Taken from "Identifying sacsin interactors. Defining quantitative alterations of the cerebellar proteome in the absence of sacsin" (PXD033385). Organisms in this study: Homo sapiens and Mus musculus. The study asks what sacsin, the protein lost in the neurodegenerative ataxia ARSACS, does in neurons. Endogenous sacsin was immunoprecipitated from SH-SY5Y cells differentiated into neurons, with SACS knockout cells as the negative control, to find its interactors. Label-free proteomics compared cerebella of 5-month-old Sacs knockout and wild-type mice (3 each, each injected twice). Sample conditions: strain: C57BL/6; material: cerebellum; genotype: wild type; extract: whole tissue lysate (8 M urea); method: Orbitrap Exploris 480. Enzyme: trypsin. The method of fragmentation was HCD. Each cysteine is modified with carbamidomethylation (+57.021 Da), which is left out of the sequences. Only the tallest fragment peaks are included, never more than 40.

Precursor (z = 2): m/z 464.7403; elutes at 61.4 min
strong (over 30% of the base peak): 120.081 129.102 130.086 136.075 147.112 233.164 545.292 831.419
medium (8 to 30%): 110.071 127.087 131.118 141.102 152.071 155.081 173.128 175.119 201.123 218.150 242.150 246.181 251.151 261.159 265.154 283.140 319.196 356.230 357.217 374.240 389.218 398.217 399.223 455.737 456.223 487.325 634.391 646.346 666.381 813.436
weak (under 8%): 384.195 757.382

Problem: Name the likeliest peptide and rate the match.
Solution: PGQTPETAK 99%

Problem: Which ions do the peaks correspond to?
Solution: 147.112 = y1, 218.150 = y2, 319.196 = y3, 545.292 = y5, 646.346 = y6, 831.419 = y8, 155.081 = b2, 283.140 = b3, 129.102 = y1-H2O, 130.086 = y1-NH3, 201.123 = y2-NH3, 127.087 = a2, 455.737 = prec-H2O^2+, 456.223 = prec-NH3^2+

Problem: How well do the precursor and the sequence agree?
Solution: Computed m/z 464.7404, giving -0.1 ppm error.

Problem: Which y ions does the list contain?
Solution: y1, y2, y3, y5, y6 and y8.

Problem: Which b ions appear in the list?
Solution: b2 and b3.